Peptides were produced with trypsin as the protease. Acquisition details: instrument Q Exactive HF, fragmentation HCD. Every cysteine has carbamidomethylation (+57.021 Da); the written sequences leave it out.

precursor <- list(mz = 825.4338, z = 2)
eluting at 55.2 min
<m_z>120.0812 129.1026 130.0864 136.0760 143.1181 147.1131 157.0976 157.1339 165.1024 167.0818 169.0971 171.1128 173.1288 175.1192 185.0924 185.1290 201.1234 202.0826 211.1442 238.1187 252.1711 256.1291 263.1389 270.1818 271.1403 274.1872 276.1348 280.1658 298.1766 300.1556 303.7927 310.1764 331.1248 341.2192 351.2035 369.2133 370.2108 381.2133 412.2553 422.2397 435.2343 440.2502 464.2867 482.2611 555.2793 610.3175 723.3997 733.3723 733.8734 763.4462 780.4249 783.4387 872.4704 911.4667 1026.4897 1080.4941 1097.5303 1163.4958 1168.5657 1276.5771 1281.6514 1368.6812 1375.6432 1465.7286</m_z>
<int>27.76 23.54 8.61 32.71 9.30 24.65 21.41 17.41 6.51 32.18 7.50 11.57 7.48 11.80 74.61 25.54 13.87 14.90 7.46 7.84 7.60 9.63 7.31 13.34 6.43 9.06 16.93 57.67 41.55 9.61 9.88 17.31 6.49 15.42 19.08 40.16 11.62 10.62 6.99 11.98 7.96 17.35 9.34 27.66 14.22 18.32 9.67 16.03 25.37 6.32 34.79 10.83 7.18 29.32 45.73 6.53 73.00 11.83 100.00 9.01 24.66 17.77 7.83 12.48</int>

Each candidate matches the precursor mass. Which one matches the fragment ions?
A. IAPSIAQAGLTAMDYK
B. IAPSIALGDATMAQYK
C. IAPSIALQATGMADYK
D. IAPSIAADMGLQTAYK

IAPSIAADMGLQTAYK, candidate D. Matched b and y ion counts: 10 for A, 10 for B, 10 for C and 17 for D.

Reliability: almost certain
Peak labels:
- 147.1131: y1 +K
- 310.1764: y2 +Y
- 381.2133: y3 +A
- 482.2611: y4 +T
- 610.3175: y5 +Q
- 723.3997: y6 +L
- 780.4249: y7 +G
- 911.4667: y8 +M
- 1026.4897: y9 +D
- 1097.5303: y10 +A
- 1168.5657: y11 +A
- 1281.6514: y12 +I
- 1368.6812: y13 +S
- 1465.7286: y14 +P
- 733.3723: y14++
- 185.1290: b2 +IA
- 369.2133: b4 +PS
- 129.1026: y1-H2O
- 130.0864: y1-NH3
- 1080.4941: y10-NH3
- 351.2035: b4-H2O
- 464.2867: b5-H2O
- 157.1339: a2
- 341.2192: a4
- 143.1181: internal GL-CO
- 157.0976: internal PS-CO
- 167.0818: internal PS-H2O
- 169.0971: internal AP
- 171.1128: internal GL
- 173.1288: internal SI-CO
- 185.0924: internal PS
- 201.1234: internal SI
- 238.1187: internal APS-H2O
- 256.1291: internal APS
- 280.1658: internal PSI-H2O
- 298.1766: internal PSI
- 440.2502: internal PSIAA
- 555.2793: internal PSIAAD
- 136.0760: immonium Y
- 733.8734: y14++ iso1